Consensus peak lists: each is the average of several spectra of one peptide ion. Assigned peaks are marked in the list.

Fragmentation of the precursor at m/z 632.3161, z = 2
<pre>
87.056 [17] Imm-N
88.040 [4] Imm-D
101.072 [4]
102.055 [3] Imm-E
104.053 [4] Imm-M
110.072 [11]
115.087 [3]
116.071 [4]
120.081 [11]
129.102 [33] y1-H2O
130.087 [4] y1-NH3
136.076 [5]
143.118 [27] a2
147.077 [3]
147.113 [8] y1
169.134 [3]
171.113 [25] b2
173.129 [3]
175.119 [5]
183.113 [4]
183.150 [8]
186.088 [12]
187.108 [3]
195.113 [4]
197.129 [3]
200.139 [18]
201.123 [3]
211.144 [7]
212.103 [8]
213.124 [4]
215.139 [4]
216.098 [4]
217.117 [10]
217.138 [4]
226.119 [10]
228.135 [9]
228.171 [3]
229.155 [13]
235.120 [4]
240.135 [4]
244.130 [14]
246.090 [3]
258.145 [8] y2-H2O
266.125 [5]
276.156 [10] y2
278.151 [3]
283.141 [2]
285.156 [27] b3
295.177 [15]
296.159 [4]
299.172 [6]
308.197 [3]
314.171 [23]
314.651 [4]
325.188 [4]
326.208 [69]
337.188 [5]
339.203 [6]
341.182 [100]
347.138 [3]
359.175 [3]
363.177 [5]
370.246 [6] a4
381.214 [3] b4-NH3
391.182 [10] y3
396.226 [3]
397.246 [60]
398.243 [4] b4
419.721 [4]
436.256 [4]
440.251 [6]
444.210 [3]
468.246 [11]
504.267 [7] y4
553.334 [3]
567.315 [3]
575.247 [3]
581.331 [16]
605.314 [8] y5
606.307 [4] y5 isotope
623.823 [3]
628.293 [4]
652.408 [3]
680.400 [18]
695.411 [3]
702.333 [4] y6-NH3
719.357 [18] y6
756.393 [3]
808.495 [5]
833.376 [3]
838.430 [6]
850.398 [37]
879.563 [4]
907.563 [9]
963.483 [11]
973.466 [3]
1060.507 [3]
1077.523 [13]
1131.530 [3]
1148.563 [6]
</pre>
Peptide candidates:
#1 VANLM(ox)NTLDEK, probability 0.99
Backbone bonds with an ion: 9 of 10
Residues the ladder does not order: V1-A2

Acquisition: The origin of the sample is Escherichia coli. The fragmentation method was HCD.